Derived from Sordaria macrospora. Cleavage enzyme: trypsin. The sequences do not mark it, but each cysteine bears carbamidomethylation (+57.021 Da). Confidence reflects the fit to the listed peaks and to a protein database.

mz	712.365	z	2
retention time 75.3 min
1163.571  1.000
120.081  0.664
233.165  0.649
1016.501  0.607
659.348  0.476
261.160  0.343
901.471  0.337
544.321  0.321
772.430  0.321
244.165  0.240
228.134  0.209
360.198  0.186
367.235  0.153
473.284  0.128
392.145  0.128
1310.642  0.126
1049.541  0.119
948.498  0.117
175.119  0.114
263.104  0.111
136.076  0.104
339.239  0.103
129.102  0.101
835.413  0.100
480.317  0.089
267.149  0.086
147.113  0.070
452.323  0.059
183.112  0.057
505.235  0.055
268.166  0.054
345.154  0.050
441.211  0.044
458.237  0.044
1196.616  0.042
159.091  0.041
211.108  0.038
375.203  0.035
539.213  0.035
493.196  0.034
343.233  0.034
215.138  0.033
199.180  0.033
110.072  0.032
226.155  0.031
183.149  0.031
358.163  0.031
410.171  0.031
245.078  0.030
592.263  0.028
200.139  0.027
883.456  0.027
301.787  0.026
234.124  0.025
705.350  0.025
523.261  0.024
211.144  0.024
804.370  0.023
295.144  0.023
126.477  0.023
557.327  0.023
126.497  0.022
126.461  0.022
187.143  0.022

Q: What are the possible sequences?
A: IFFDEIDAIGGAR
Estimated confidence: very high, 99%
Competing matches: none close

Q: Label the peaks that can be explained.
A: 175.119 y1; 360.198 y4; 473.284 y5; 544.321 y6; 659.348 y7; 772.430 y8; 901.471 y9; 1016.501 y10; 1163.571 y11; 1310.642 y12; 261.160 b2; 523.261 b4; 883.456 y9-H2O; 233.165 a2; 228.134 int IGG; 245.078 int DE; 263.104 int FD; 267.149 int FF-CO; 295.144 int FF; 358.163 int DEI; 392.145 int FDE; 410.171 int FFD; 539.213 int FFDE; 120.081 immonium F

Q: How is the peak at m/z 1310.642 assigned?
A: mz=1310.642; ion=y12; description=the last 12 residues (FFDEIDAIGGAR), charge 1+